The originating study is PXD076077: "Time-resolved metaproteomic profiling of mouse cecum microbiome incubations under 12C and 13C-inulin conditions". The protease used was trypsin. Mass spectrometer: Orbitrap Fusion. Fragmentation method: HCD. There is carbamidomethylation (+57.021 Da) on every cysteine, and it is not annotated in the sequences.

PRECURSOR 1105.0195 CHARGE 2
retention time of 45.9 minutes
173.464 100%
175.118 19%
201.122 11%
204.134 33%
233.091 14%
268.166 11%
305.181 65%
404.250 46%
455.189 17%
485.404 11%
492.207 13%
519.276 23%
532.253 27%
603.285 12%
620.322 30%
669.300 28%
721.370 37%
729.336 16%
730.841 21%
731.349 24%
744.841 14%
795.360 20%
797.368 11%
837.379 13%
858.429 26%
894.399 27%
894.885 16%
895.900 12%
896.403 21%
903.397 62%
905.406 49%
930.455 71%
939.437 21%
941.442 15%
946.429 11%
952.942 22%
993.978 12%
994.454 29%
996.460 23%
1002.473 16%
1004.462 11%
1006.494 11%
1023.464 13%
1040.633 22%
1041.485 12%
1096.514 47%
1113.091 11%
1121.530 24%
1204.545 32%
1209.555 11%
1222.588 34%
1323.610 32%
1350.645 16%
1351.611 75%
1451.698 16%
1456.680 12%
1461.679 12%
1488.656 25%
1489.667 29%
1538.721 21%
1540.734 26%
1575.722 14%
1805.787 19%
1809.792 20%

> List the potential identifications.
FSDYRPQFYFHTTDVTGK (99%)

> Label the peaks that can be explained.
int(VT)	201.122
y2	204.134
y3	305.181
y4	404.250
int(HTTD)	455.189
y5	519.276
int(DYRP)	532.253
y6	620.322
b5	669.300
y7	721.370
b11(2+)	744.841
b12(2+)	795.360
b13-NH3(2+)	837.379
y8	858.429
b7	894.399
b14-NH3(2+)	894.885
b14(2+)	903.397
y15(2+)	930.455
b16-H2O(2+)	994.454
b8-H2O	1023.464
b8	1041.485
p-NH3(2+)	1096.514
b9	1204.545
a10	1323.610
b10	1351.611
b11	1488.656
b11 13C	1489.667
y13	1540.734
b14	1805.787

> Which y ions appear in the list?
y2, y3, y4, y5, y6, y7, y8, y13 and y15.

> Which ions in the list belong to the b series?
b5, b7, b8, b9, b10, b11, b12 and b14.

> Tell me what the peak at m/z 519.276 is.
At m/z 519.276: y5, corresponding to the last 5 residues (DVTGK), charge 1+.

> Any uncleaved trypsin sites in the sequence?
No missed sites.